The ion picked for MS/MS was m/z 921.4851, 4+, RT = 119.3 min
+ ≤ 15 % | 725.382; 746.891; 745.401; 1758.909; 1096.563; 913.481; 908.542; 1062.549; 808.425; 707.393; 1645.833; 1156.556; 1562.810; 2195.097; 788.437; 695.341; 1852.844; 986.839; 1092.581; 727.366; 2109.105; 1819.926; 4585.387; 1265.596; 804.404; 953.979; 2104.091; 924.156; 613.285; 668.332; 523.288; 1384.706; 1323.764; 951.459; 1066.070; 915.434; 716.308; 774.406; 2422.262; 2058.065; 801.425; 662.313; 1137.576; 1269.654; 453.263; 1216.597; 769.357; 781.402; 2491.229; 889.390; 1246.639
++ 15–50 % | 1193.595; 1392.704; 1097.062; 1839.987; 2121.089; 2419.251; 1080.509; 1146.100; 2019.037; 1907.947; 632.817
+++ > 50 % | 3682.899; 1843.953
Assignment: (-17.03)-QSKPVTTPEEIAQVATISANGDKEIGNIISDAM(+15.99)KK
Match probability: 90%
Chemical formula: C157H264N42O57S
Calculated monoisotopic mass: 3681.8771 Da
Explained intensity: 52%
Backbone bonds with an ion: 13 of 34
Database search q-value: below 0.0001
Protein match: 60 kDa heat shock protein, mitochondrial (HSPD1, P10809)
Taxon: Homo sapiens
Stretches of unproven order: Q1-V5, P8-E10, T16-I17, A19-I25, G26-I28, S30-K35
Assigned peaks:
b5	523.288
b12(2+)	632.817
y6	695.341
b7	725.382
y7	808.425
y18(2+)	953.979
y28(3+)	986.839
b10	1080.509
y10	1092.581
y21(2+)	1096.563
y21(2+) isotope	1097.062
y22-NH3(2+)	1137.576
y22(2+)	1146.100
b11	1193.595
b12-H2O	1246.639
b13	1392.704
b15	1562.810
b16-H2O	1645.833
b17-H2O	1758.909
y17	1819.926
y20	2121.089
y23	2419.251
prec	3682.899

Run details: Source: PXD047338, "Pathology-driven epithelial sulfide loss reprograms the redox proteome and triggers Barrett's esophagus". The biological source of the sample is Homo sapiens. Conditions of this sample: material: esophageal biopsy. Protease for the digest: trypsin. These spectra were measured on timsTOF Pro 2.